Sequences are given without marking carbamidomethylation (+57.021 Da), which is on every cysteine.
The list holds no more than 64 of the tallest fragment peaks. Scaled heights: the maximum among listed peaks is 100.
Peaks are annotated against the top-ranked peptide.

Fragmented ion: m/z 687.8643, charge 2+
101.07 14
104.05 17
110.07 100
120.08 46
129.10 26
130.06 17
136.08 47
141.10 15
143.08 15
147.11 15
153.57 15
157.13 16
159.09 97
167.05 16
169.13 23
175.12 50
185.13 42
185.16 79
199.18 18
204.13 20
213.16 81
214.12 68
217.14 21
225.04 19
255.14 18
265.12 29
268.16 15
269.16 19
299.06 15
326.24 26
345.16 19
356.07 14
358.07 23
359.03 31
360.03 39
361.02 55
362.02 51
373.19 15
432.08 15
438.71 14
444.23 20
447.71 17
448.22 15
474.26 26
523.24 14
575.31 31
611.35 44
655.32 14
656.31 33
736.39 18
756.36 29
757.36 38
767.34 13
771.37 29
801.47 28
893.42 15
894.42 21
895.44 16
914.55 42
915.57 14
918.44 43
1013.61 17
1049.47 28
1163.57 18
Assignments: 213.16 (b(2)), 185.16 (a(2)), 175.12 (y(1)), 120.08 (imm(F)), 611.35 (y(5)), 918.44 (y(7)), 771.37 (y(6)), 1049.47 (y(8)), 326.24 (b(3)), 104.05 (imm(M))
Likeliest peptide: LVLMFCPPLER
Certainty: 0.99
PTMs: only the fixed ones; Formula: C63H103N15O15S2; Calculated mass: 1373.7199 Da; Bond coverage: 6 of 10; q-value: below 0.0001; Precursor neutral mass: 1373.714 Da

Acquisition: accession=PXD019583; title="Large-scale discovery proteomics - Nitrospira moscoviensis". Organism of origin: Nitrospira moscoviensis. The sample: run type: fraction series; strain: M-1; genome: NZ_CP011801.1; material: cells; medium: NOB mineral salts medium with nitrite; setting: membrane bioreactor, steady state; extract: soluble protein fraction, high pH reversed-phase fractionated; fraction: high pH fraction 8. The digesting enzyme was trypsin. Instrument for these spectra: Q Exactive.